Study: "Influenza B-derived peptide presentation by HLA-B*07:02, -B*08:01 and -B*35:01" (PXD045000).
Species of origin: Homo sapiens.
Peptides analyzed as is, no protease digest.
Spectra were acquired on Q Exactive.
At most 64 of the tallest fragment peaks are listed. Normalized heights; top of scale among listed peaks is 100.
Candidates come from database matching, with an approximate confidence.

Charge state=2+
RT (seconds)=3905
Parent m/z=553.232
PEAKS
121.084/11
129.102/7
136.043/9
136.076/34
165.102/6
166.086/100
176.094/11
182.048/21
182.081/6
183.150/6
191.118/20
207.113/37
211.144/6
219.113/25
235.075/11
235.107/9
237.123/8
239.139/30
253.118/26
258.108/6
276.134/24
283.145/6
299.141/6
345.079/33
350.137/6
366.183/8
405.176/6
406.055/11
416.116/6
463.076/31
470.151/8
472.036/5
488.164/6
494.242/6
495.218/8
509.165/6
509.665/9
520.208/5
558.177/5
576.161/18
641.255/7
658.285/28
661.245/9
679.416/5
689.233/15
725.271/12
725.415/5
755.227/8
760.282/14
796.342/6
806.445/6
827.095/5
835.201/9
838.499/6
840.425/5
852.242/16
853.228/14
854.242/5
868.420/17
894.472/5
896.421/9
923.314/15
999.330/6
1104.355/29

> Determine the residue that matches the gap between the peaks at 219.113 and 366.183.
Observed difference: 147.070. Matching residue: phenylalanine (F). Residue mass: 147.068.

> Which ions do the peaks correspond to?
  166.086 y1
  253.118 y2
  219.113 b2
  366.183 b3
  494.242 b4
  235.107 y2-H2O
  350.137 y3-H2O
  191.118 a2
  405.176 internal FQE
  488.164 internal QEDD
  520.208 internal FQED

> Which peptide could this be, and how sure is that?
FAFQEDDSF
Assignment confidence: very strong

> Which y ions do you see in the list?
y1 and y2.

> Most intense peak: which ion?
That peak, m/z 166.086, is y1: the last residue (F), charge 1+.

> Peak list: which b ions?
b2, b3 and b4.